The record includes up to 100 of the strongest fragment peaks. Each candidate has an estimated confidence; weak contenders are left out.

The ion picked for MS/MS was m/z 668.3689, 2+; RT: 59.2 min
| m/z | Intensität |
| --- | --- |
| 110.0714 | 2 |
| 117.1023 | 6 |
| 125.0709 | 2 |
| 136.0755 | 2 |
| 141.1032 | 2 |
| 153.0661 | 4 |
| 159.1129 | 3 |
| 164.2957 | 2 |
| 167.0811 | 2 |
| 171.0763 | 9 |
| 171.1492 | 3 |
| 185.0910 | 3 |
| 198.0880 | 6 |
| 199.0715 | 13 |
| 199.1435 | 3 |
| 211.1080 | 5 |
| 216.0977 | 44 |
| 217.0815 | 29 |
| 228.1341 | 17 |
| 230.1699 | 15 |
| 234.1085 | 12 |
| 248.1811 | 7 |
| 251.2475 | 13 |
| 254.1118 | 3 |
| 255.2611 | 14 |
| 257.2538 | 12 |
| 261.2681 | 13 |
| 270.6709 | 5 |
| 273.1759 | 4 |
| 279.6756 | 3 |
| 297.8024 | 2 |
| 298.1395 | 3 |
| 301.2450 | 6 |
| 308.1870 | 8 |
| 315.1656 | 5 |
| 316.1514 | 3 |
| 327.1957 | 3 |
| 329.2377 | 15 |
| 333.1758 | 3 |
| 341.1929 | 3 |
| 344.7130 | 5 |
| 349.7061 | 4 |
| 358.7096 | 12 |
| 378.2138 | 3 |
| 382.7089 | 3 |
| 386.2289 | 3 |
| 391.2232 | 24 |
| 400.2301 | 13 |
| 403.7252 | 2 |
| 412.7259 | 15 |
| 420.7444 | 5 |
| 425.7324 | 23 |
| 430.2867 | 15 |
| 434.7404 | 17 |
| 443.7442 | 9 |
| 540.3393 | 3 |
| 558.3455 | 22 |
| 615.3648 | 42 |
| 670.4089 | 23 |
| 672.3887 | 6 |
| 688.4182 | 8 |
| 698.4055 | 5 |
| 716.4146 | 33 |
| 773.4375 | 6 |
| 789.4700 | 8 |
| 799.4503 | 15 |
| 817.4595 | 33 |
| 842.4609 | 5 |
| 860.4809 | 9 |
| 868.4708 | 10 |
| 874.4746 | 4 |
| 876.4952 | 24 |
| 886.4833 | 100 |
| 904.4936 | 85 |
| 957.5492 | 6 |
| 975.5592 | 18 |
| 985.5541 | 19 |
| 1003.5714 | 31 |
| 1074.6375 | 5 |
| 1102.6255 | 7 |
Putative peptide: [TMT6plex]-VTQGTTSVVQS
Estimated probability: 99%
Runners-up: nothing close
Modified residues: a TMT 6/10/11-plex tag on the N-terminus | Chemical formula: C53[13C]4H99N14[15N]O21 | Calculated monoisotopic mass: 1334.7244 Da | Precursor mass error: -0.9 ppm | Intensity explained: 62% | Bonds covered: 9 of 10 | Specificity: one end was not made by the enzyme | Order not fixed by the main ion series: Q10-S11
Peak annotations: 171.1492 is internal-VV-CO; 199.1435 is internal-VV; 216.0977 is y2-H2O; 217.0815 is y2-NH3; 228.1341 is internal-VQ; 230.1699 is intact tag; 234.1085 is y2; 301.2450 is a1; 315.1656 is y3-H2O; 316.1514 is y3-NH3; 329.2377 is b1; 333.1758 is y3; 430.2867 is b2; 540.3393 is b3-H2O; 558.3455 is b3; 615.3648 is b4; 688.4182 is a5; 698.4055 is b5-H2O; 716.4146 is b5; 789.4700 is a6; 799.4503 is b6-H2O; 817.4595 is b6; 876.4952 is a7; 886.4833 is b7-H2O; 904.4936 is b7; 985.5541 is b8-H2O; 1003.5714 is b8; 1074.6375 is a9; 1102.6255 is b9

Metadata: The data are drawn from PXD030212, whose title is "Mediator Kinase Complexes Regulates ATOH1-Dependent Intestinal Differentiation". Sampled organism(s): Mus musculus. Organoids lysed in NTEN buffer with protease/phosphatase inhibitors; immunoprecipitation with MED1, MED12, ARID1A or IgG on Protein A/G Dynabeads; TMT isobaric labelling; MS2 acquisition on Orbitrap Exploris 480. Experimental condition: material: small intestinal organoids. Cleaved with trypsin. Recorded on Orbitrap Exploris 480.